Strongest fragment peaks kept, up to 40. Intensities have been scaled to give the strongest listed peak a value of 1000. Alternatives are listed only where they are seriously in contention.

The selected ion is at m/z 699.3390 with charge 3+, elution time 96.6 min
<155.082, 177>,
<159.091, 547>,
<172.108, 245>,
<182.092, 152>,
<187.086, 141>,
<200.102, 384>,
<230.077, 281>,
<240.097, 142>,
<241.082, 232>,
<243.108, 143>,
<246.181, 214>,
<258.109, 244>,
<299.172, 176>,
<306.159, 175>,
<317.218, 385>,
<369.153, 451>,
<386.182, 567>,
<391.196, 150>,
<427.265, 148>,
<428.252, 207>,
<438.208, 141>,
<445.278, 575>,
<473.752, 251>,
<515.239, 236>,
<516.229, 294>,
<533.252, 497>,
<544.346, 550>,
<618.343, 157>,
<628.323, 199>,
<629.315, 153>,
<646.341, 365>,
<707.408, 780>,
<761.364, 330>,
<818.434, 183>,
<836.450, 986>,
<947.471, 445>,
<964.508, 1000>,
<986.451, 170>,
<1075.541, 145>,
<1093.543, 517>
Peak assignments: y2 +VK = 246.181; y3 +A = 317.218; y4 +Q = 445.278; y5 +V = 544.346; y6 +Y = 707.408; y7 +E = 836.450; y8 +Q = 964.508; y9 +E = 1093.543; b2 +QA = 200.102; b3 +W = 386.182; b4 +F = 533.252; b5 +I = 646.341; b6 +D = 761.364; y4-H2O = 427.265; y4-NH3 = 428.252; y7-H2O = 818.434; y8-H2O++ = 473.752; y9-H2O = 1075.541; b2-H2O = 182.092; b3-NH3 = 369.153; b4-H2O = 515.239; b4-NH3 = 516.229; b5-H2O = 628.323; b5-NH3 = 629.315; a2 = 172.108; a5 = 618.343; DN internal = 230.077; QE-H2O internal = 240.097; NQ internal = 243.108; QE internal = 258.109; VQA internal = 299.172; YVQ internal = 391.196; imm. W = 159.091
Peptide call: QAWFIDNQEQEYVQAVK, 99%
Molecular formula: C95H138N24O30 | Monoisotopic mass: 2095.0011 Da | Matched intensity: 89% | Cleavages seen: 13 of 16 | Measured neutral mass: 2094.995 Da

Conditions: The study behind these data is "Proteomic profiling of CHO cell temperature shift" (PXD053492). The specimen is from Cricetulus griseus. The study asks how lowering culture temperature changes the proteome of a monoclonal antibody-producing CHO-K1 cell line. Shake-flask cultures were grown at 37 °C, and after 48 h some flasks were shifted to 31 °C while the others stayed at 37 °C. Cells were sampled for label-free LC-MS/MS proteomics. Sample details: strain: CHO-K1 (monoclonal antibody producing); material: cells; medium: SFM-II; treatment: 37 °C (no shift). The proteins were cleaved with trypsin. Instrument: Orbitrap Eclipse, HCD.